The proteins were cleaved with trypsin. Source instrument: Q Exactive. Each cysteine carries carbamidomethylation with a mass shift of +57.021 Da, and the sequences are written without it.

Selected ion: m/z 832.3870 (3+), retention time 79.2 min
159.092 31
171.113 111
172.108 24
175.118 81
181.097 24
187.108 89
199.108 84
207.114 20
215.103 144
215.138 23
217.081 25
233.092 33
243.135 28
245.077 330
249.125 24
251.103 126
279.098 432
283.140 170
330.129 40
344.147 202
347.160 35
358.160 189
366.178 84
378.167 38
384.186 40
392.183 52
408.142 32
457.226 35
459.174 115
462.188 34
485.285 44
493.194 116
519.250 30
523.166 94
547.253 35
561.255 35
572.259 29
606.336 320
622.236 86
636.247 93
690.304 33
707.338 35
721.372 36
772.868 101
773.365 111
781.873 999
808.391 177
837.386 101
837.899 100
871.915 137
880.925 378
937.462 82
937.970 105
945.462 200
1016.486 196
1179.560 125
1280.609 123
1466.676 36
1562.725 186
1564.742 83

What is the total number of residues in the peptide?
It has 22 residues.

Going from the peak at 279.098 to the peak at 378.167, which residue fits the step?
The separation is 99.069, consistent with valine (V) at residue mass 99.068.

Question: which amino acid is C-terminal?
Arginine, written R.

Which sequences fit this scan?
* YDVDELPTPGQTYAHSDGFVQR: 99%

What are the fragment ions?
* 175.118 = y1
* 606.336 = y5
* 721.372 = y6
* 808.391 = y7
* 945.462 = y8
* 1016.486 = y9
* 1179.560 = y10
* 1280.609 = y11
* 1562.725 = y14
* 781.873 = y14 2+
* 880.925 = y16 2+
* 937.462 = y17 2+
* 279.098 = b2
* 378.167 = b3
* 493.194 = b4
* 622.236 = b5
* 772.868 = y14-H2O 2+
* 773.365 = y14-NH3 2+
* 871.915 = y16-H2O 2+
* 251.103 = a2
* 171.113 = internal PT-CO
* 181.097 = internal PT-H2O
* 187.108 = internal DV-CO
* 199.108 = internal PT
* 215.103 = internal DV
* 215.138 = internal EL-CO
* 217.081 = internal DE-CO
* 243.135 = internal EL
* 245.077 = internal DE
* 283.140 = internal PGQ
* 330.129 = internal DVD
* 344.147 = internal VDE
* 358.160 = internal DEL
* 384.186 = internal TPGQ
* 459.174 = internal DVDE
* 547.253 = internal PGQTY
* 937.970 = y17 2+ isotope

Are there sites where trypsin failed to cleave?
There are none.

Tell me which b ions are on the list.
b2, b3, b4 and b5.